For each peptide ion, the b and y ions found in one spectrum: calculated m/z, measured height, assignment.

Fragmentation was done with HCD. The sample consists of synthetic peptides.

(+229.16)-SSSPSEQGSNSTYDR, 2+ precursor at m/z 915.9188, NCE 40
175.119	100	y_1
290.146	8	y_2
317.202	37	b_1
404.234	42	b_2
453.209	9	y_3
491.266	52	b_3
554.257	9	y_4
641.289	11	y_5
675.351	18	b_5
755.332	6	y_6
804.394	34	b_6
842.364	6	y_7
899.385	15	y_8
932.452	17	b_7
989.474	9	b_8
1027.444	16	y_9
1076.506	5	b_9
1156.487	6	y_10
1190.549	6	b_10
1243.519	6	y_11
1277.581	2	b_11
1340.571	23	y_12
1427.603	7	y_13
1514.635	7	y_14
1656.719	6	b_14

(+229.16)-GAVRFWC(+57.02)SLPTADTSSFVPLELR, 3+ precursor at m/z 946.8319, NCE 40
120.081	44	Imm-F
175.119	75	y_1
287.192	12	b_1
288.203	92	y_2
307.203	14	b_4^2+
314.195	4	y_5^2+
358.229	16	b_2
417.246	8	y_3
457.297	16	b_3
473.777	5	b_6^2+
530.330	10	y_4
553.792	20	b_7^2+
597.308	52	b_8^2+
613.398	10	b_4
627.382	87	y_5
653.850	53	b_9^2+
702.376	11	b_10^2+
726.451	22	y_6
752.900	28	b_11^2+
760.467	5	b_5
788.419	19	b_12^2+
845.932	85	b_13^2+
873.519	22	y_7
896.456	17	b_14^2+
939.972	15	b_15^2+
946.546	39	b_6
960.551	34	y_8
983.488	19	b_16^2+
1047.583	45	y_9
1106.577	10	b_7
1148.631	100	y_10
1193.609	23	b_8
1263.658	28	y_11
1306.693	33	b_9
1334.695	28	y_12
1435.743	18	y_13
1532.796	45	y_14
1645.880	5	y_15

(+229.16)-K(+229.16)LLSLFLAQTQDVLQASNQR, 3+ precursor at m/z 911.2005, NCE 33
175.119	5	y_1
294.218	1	b_1^2+
303.178	4	y_2
350.760	3	b_2^2+
407.302	9	b_3^2+
417.220	7	y_3
450.818	17	b_4^2+
504.252	19	y_4
507.360	41	b_5^2+
575.290	27	y_5
580.894	100	b_6^2+
587.428	3	b_1
630.321	1	y_11^2+
637.436	98	b_7^2+
672.955	76	b_8^2+
694.350	1	y_12^2+
700.512	2	b_2
703.348	29	y_6
736.984	47	b_9^2+
787.508	18	b_10^2+
813.596	4	b_3
816.432	30	y_7
851.537	5	b_11^2+
909.050	34	b_12^2+
915.501	14	y_8
916.487	6	y_16^2+
958.585	14	b_13^2+
1013.712	6	b_5
1015.127	6	b_14^2+
1030.528	19	y_9
1079.156	3	b_15^2+
1114.675	2	b_16^2+
1158.586	15	y_10
1160.781	9	b_6
1259.634	18	y_11
1273.865	7	b_7
1344.902	7	b_8
1387.692	9	y_12
1458.729	9	y_13
1472.960	3	b_9
1571.814	2	y_14

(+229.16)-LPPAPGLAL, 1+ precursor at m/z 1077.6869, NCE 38
203.139	5	y_2
316.223	3	y_3
343.254	100	b_1
373.245	2	y_4
440.307	26	b_2
470.297	80	y_5
537.360	2	b_3
541.334	8	y_6
608.397	15	b_4
638.387	10	y_7
735.440	78	y_8
762.471	2	b_6
875.555	2	b_7
946.592	1	b_8

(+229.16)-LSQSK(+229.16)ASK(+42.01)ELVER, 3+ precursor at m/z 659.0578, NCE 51
175.119	100	y_1
304.162	12	y_2
343.254	36	b_1
403.230	9	y_3
430.286	18	b_2
501.821	12	b_5^2+
516.314	17	y_4
537.340	7	b_6^2+
558.345	14	b_3
580.856	11	b_7^2+
645.377	12	b_4
665.908	4	b_8^2+
730.430	3	b_9^2+
815.462	4	y_6
902.494	6	y_7
973.531	5	y_8
1002.635	2	b_5

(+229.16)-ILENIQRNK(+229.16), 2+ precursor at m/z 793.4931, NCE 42
343.254	100	b_1
376.276	43	y_1
456.338	39	b_2
490.319	37	y_2
501.306	11	y_6^2+
548.837	5	b_7^2+
585.381	46	b_3
646.420	8	y_3
699.424	59	b_4
774.478	11	y_4
812.508	21	b_5
887.562	7	y_5
940.567	12	b_6
1001.605	22	y_6
1096.668	7	b_7
1130.648	15	y_7
1210.711	6	b_8
1243.732	32	y_8

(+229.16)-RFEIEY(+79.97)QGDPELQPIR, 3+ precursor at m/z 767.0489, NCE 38
175.119	19	y_1
193.639	4	b_1^2+
267.173	2	b_2^2+
288.203	1	y_2
331.695	41	b_3^2+
385.256	27	y_3
386.271	9	b_1
388.237	7	b_4^2+
426.751	9	y_7^2+
452.758	44	b_5^2+
513.314	10	y_4
533.340	2	b_2
574.273	18	b_6^2+
626.398	26	y_5
638.302	12	b_7^2+
662.382	10	b_3
666.813	9	b_8^2+
724.326	62	b_9^2+
755.441	9	y_6
772.853	1	b_10^2+
775.466	5	b_4
837.374	7	b_11^2+
852.494	100	y_7
893.916	1	b_12^2+
904.509	10	b_5
957.945	1	b_13^2+
967.521	3	y_8
1024.542	9	y_9
1147.539	3	b_6
1152.601	2	y_10
1275.597	1	b_7
1332.619	1	b_8
1447.646	7	b_9